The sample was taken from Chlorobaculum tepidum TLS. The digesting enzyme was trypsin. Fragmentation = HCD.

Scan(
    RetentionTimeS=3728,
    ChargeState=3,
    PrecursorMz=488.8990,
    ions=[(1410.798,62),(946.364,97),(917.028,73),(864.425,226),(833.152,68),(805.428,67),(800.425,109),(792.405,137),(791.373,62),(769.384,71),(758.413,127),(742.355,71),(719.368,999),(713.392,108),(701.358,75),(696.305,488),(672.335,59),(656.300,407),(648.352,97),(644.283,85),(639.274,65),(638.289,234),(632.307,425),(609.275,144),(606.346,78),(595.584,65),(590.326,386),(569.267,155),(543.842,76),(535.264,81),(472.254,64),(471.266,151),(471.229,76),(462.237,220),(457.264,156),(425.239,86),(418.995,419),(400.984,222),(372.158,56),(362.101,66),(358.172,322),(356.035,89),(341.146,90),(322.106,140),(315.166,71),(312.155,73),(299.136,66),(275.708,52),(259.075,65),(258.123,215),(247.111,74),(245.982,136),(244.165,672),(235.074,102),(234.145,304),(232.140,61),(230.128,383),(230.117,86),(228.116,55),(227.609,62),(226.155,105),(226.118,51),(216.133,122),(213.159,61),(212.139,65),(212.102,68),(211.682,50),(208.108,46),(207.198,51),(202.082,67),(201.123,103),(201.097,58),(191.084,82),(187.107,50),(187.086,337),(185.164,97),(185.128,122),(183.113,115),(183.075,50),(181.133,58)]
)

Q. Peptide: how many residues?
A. Its length is 14 residues.

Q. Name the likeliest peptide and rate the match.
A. KNDPGGSLSM(+15.99)SMPK [0.98]

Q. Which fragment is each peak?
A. 202.08: internal GGS; 212.10: internal PGG; 226.12: b2-NH3+; 226.16: y2-H2O+; 228.12: b4++; 244.17: y2+; 299.14: internal PGGS; 315.17: internal GGSL; 322.11: internal SM(+15.99)S; 341.15: b3-NH3+; 358.17: b3+; 462.24: y4+; 569.27: b6+; 609.28: y5+; 632.31: y6-CH4SO+; 638.29: b7-H2O+; 639.27: b7-NH3+; 656.30: b7+; 696.31: y6+; 769.38: b8+; 791.37: y7-H2O+

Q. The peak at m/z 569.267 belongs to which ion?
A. That's b6+ at m/z 569.267, in other words the first 6 residues (KNDPGG), charge 1+.

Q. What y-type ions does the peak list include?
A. y2, y4, y5 and y6.